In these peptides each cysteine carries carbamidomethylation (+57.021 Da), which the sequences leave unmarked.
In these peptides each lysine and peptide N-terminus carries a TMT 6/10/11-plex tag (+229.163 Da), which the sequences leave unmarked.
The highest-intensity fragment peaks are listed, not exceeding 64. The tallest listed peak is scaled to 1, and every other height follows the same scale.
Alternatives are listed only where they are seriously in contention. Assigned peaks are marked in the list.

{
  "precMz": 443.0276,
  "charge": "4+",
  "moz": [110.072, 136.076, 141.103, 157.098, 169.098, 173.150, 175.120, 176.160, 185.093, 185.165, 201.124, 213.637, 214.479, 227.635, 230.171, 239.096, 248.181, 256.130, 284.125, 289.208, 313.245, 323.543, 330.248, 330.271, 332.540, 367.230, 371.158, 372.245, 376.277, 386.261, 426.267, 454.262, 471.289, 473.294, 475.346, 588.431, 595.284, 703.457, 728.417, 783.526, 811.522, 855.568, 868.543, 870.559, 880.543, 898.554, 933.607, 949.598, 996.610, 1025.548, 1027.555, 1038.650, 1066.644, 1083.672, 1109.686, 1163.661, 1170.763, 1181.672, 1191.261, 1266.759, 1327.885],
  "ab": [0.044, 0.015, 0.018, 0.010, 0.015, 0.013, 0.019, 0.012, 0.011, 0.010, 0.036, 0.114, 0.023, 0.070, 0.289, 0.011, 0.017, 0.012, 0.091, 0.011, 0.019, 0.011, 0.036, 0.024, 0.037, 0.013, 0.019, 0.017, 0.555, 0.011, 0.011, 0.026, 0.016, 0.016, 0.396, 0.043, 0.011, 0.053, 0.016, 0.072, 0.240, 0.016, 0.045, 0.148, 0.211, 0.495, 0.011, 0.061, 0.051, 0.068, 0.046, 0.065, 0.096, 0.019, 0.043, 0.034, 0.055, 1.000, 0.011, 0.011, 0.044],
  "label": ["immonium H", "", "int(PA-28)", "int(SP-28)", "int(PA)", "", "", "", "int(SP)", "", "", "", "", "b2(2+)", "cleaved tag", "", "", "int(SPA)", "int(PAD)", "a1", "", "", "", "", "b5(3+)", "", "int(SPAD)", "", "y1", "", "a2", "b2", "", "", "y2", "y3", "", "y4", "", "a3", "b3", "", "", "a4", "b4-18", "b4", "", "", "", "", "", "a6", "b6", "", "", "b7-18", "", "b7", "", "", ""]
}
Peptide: SHKSPADIVK (0.99)
Mods: only the fixed ones | Mass error: -0.1 ppm | Bonds covered: 8 of 9 | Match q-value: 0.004 | Source protein: Calcium-binding protein 39 (CAB39, Q9Y376) | Precursor neutral mass: 1768.081 Da

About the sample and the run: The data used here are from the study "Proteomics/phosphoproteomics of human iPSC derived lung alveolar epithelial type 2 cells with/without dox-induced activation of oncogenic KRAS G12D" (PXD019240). Biological source: Homo sapiens. Sample details: strain: iPSC line with NKX2-1 GFP and SFTPC tdTomato reporters; material: iPSC-derived alveolar epithelial type 2 cells; genotype: doxycycline-inducible KRAS G12D in AAVS1; extract: whole proteome; tmt mix: doxycycline vs vehicle. The protease used was trypsin. Run on Q Exactive HF-X. Fragment peaks have been charge-reduced to 1+ wherever their charge could be determined.